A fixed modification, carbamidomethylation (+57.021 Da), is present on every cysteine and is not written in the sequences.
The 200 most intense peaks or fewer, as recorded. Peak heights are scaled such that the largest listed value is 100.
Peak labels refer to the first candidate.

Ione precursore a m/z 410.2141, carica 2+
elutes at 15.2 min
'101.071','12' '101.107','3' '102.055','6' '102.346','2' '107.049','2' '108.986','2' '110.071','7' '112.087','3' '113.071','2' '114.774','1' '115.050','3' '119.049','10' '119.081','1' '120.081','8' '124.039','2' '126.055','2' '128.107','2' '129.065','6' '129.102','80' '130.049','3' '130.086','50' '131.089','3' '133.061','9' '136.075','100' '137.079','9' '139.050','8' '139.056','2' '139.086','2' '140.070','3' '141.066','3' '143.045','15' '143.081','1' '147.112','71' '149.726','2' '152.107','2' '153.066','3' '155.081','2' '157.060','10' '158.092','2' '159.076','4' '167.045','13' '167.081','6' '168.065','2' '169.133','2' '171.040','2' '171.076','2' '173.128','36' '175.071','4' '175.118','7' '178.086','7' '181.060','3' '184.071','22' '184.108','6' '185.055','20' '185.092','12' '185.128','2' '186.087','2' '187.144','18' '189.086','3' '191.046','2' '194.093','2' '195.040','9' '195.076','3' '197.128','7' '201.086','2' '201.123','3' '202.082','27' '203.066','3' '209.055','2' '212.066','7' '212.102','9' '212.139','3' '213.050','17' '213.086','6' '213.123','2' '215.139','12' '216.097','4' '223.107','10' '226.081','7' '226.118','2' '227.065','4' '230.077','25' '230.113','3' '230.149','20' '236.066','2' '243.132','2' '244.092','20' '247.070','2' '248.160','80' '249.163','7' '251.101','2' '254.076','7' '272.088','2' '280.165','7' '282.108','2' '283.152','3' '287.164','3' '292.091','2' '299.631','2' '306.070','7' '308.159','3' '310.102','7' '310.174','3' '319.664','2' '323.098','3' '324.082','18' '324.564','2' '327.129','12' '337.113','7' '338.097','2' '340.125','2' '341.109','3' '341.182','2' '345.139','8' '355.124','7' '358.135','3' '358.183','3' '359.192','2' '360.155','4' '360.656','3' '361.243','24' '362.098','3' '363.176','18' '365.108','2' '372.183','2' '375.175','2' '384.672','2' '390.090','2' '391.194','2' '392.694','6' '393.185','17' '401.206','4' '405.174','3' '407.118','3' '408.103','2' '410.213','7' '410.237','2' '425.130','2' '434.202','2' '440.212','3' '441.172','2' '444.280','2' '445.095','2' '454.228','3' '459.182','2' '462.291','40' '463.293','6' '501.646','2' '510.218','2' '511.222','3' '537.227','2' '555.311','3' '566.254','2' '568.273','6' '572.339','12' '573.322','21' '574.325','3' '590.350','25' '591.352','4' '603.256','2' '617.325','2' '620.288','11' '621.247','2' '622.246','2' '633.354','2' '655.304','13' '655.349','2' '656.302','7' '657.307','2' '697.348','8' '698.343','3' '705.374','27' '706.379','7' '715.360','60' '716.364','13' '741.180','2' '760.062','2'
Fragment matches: 147.112 y(1)+ +K, 248.160 y(2)+ +T, 361.243 y(3)+ +L, 462.291 y(4)+ +T, 590.350 y(5)+ +Q, 705.374 y(6)+ +D, 230.077 b(2)+ +ND, 358.135 b(3)+ +Q, 459.182 b(4)+ +T, 129.102 y(1)-H2O+, 130.086 y(1)-NH3+, 230.149 y(2)-H2O+, 444.280 y(4)-H2O+, 572.339 y(5)-H2O+, 573.322 y(5)-NH3+, 287.164 y(5)-NH3++, 212.066 b(2)-H2O+, 213.050 b(2)-NH3+, 340.125 b(3)-H2O+, 341.109 b(3)-NH3+, 441.172 b(4)-H2O+, 655.304 b(6)-H2O+, 202.082 a(2)+, 401.206 parent-H2O++, 410.213 parent++, 327.129 DQT-H2O internal, 345.139 DQT internal, 101.071 imm. Q, 101.107 imm. K, 131.089 y(1)-NH3+ M+1, 249.163 y(2)+ M+1, 463.293 y(4)+ M+1, 574.325 y(5)-NH3+ M+1, 591.352 y(5)+ M+1, 656.302 b(6)-H2O+ M+1, 657.307 b(6)-H2O+ M+2, 706.379 y(6)+ M+1
Proposed sequence: NDQTLTK
Confidence: 99%
PTMs: none | Monoisotopic mass: 818.4134 Da | Backbone bonds with an ion: 6 of 6 | Neutral mass: 818.414 Da | Stretches of unproven order: none

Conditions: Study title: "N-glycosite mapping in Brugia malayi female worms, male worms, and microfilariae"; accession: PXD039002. The sample comes from Brugia malayi. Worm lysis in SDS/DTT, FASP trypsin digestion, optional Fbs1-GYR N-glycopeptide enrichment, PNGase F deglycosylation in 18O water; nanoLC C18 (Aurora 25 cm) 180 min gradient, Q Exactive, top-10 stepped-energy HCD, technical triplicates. Conditions of this sample: material: whole worms; time: adult female; treatment: PNGase F deglycosylation in 18O water; extract: total tryptic peptides (no enrichment). Digestion was done with trypsin. How were the spectra acquired? On Q Exactive, using HCD.